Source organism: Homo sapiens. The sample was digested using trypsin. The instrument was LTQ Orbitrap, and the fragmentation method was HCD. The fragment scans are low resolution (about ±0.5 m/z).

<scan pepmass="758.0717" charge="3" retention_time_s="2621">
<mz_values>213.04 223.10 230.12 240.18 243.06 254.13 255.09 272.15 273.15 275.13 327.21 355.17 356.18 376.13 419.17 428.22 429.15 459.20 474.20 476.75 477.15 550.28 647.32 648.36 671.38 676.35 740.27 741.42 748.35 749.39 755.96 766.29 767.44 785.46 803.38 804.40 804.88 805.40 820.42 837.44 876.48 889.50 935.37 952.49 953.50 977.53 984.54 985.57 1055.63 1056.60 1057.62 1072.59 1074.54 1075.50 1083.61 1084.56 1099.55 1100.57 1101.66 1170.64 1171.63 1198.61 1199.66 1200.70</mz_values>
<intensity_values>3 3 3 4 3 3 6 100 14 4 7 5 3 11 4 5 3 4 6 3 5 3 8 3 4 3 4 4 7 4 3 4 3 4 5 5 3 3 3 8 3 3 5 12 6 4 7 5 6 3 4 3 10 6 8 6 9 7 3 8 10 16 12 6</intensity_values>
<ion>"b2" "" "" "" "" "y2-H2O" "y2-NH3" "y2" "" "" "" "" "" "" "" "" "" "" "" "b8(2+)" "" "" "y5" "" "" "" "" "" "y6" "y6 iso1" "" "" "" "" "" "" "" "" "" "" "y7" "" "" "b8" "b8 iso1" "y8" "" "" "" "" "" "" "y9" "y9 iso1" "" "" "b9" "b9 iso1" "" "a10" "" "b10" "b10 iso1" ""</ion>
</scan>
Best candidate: DPIDRIIEFVPTKTPYDPR
Confidence in the match: 0.99
Chemical formula: C104H162N26O31 | Monoisotopic mass: 2271.1899 Da | Precursor mass error: +1.5 ppm | Matched intensity: 51% | Bonds covered: 9 of 18 | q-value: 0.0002 | Protein match: Acetyl-CoA carboxylase 1 (ACACA, Q13085) | Protein positions: 1917-1935 | Organism: Homo sapiens | Order taken from the database: D1-P2, I3-E8, P15-D17, P18-R19